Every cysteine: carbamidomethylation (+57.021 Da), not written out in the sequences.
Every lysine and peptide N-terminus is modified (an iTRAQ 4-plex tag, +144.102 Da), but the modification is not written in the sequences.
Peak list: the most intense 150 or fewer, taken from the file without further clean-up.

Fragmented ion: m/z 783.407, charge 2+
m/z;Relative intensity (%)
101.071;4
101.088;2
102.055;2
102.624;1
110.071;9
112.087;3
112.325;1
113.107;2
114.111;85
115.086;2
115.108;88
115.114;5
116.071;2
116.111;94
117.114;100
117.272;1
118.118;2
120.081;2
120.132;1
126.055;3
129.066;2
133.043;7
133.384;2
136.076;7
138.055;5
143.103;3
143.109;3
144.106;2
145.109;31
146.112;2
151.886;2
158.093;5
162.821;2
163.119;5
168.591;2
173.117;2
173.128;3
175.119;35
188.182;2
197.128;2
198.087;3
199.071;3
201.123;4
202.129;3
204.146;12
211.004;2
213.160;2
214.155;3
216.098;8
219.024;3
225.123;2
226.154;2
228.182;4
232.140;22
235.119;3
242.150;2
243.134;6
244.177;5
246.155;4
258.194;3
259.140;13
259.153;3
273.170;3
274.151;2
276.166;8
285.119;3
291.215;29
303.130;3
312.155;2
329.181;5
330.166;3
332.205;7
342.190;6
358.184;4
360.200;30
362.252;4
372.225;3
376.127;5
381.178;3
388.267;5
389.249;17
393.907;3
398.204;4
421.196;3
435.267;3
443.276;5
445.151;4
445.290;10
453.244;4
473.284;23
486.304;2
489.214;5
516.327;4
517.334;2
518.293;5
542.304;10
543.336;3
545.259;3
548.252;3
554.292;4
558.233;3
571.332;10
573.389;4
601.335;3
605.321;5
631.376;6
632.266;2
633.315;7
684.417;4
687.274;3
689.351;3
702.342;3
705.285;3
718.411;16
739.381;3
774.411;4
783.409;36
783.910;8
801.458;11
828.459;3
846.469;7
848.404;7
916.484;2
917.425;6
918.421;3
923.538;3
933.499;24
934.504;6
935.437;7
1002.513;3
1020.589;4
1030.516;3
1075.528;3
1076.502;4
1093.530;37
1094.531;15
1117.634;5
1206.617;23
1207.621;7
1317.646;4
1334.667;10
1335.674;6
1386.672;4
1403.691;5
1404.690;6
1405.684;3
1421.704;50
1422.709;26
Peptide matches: {"SQLCSQSLEITR": "almost certain, 99%"}
Chemical formula: C61[13C]3H112N19[15N]O23S
Share of listed intensity explained: 71%
Protein match: General vesicular transport factor p115 (Uso1, Q9Z1Z0)
Residues: 799-810
Organism: Mus musculus
Peak labels: immonium Q (101.071), immonium E (102.055), immonium R-NH3 (112.087), tag reporter (114.111), tag reporter (115.108), tag reporter (115.114), tag reporter (116.111), tag reporter (117.114), tag reporter isotope (118.118), immonium C(cam) (133.043), tag ion (145.109), tag ion isotope (146.112), y1-NH3 (158.093), int. SL-CO (173.128), y1 (175.119), int. SQ-H2O (198.087), int. SL (201.123), a1 (204.146), int. QL-CO (214.155), int. SQ (216.098), int. LE-H2O (225.123), b1 (232.140), int. QL (242.150), int. LE (243.134), y2-NH3 (259.140), y2 (276.166), int. SQS-H2O (285.119), int. SQS (303.130), int. SLE-H2O (312.155), int. QSL (329.181), int. SLE (330.166), a2 (332.205), b2-H2O (342.190), b2 (360.200), y3-NH3 (372.225), int. CSQ (376.127), y3 (389.249), a3 (445.290), b3 (473.284), int. QLCS (489.214), y4 (518.293), a4 (605.321), y5 (631.376), b4 (633.315), b5-H2O (702.342), y6 (718.411), precursor^2+ (783.409), precursor^2+ isotope (783.910), y7-H2O (828.459), y7 (846.469), b6 (848.404), b7-H2O (917.425), b7-H2O isotope (918.421), y8 (933.499), y8 isotope (934.504), b7 (935.437), b8-H2O (1030.516), y9-H2O (1075.528), y9-NH3 (1076.502), y9 (1093.530), y9 isotope (1094.531), y10 (1206.617), y10 isotope (1207.621), y11-NH3 (1317.646), y11 (1334.667), y11 isotope (1335.674)

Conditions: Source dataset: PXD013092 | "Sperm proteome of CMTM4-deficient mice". Species of origin: Mus musculus. Conditions of this sample: material: sperm; itraq mix: Cmtm4 knockout and wild type. The digest was prepared with trypsin. The mass spectrometer used for acquisition was Q Exactive.